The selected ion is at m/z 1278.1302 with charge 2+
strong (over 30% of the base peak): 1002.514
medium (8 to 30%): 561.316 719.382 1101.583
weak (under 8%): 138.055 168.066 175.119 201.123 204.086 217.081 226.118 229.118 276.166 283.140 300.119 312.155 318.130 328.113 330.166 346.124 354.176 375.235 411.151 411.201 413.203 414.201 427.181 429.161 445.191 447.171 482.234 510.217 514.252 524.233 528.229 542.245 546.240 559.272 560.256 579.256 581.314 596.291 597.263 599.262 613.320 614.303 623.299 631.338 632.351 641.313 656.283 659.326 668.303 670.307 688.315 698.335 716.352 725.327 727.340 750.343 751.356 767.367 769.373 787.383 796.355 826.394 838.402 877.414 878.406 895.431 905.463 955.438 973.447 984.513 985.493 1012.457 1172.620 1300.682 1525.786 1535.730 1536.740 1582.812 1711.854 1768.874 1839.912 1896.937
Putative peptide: VETDTIGAGEGPQQAVPWSAWVTR
Certainty: 0.99
Other contenders: none found
Modifications: none
Chemical formula: C113H171N31O37
Calculated monoisotopic mass: 2554.2452 Da
Protein: Transmembrane protein 239 (TMEM239, Q8WW34)
Organism: Homo sapiens
Residues whose order the peaks leave open: V1-E2, P12-Q13
Peak annotations: 1002.514 -> y8, 1101.583 -> y9, 561.316 -> y4, 719.382 -> y6, 276.166 -> y2, 1172.620 -> y10, 1582.812 -> y14, 375.235 -> y3, 632.351 -> y5, 528.229 -> b5-H2O, 175.119 -> y1, 1525.786 -> y13, 1768.874 -> y16, 546.240 -> b5, 229.118 -> b2, 641.313 -> b6-H2O, 1896.937 -> y18, 300.119 -> internal-TDT-H2O, 1300.682 -> y11, 318.130 -> internal-TDT, 769.373 -> b8-H2O, 312.155 -> b3-H2O, 659.326 -> b6, 905.463 -> y7, 445.191 -> b4, 330.166 -> b3, 985.493 -> y8-NH3, 354.176 -> internal-PQQ, 955.438 -> b10-H2O, 226.118 -> internal-PQ, 787.383 -> b8, 698.335 -> b7-H2O, 447.171 -> internal-ETDT, 201.123 -> a2, 826.394 -> b9-H2O, 411.201 -> internal-GPQQ, 346.124 -> internal-ETD, 217.081 -> internal-TD, 973.447 -> b10, 1711.854 -> y15, 1012.457 -> b11-H2O, 427.181 -> b4-H2O, 1536.740 -> b16-H2O isotope, 283.140 -> internal-GPQ, 984.513 -> y8-H2O, 328.113 -> internal-ETD-H2O, 1839.912 -> y17, 1535.730 -> b16-H2O, 716.352 -> b7

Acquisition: The sample originates from Homo sapiens. Recorded for this sample: material: ejaculated spermatozoa. Digestion protease: trypsin. Fragmentation used: HCD.